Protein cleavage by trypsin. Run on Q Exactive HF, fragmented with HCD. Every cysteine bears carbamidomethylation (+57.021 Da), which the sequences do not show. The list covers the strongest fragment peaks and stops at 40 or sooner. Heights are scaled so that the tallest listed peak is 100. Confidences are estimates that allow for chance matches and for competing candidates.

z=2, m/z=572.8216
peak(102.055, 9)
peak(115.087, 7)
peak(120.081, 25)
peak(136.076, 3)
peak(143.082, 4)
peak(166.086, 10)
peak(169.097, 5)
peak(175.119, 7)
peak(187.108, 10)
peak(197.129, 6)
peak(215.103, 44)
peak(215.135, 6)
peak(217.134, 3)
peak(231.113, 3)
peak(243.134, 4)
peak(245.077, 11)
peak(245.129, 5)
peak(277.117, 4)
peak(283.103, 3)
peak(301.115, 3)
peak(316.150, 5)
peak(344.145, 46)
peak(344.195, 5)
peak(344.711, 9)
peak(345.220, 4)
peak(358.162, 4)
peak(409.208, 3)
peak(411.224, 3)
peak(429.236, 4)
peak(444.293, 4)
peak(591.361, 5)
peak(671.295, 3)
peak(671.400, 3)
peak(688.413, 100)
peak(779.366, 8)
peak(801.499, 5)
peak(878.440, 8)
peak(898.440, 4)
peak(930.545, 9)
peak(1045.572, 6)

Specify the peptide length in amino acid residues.
10 residues.

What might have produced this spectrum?
VDEIPFVVAR 99%

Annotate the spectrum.
Imm-E = 102.055; Imm-F = 120.081; y1 = 175.119; a2 = 187.108; b2 = 215.103; int(PF-CO) = 217.134; int(EI) = 243.134; int(DE) = 245.077; int(PF) = 245.129; a3 = 316.150; b3 = 344.145; int(PFV) = 344.195; y6(2+) = 344.711; int(DEI) = 358.162; y4 = 444.293; y5 = 591.361; y6 = 688.413; y7 = 801.499; y8 = 930.545; y9 = 1045.572

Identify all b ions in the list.
b2 and b3.

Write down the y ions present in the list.
y1, y4, y5, y6, y7, y8 and y9.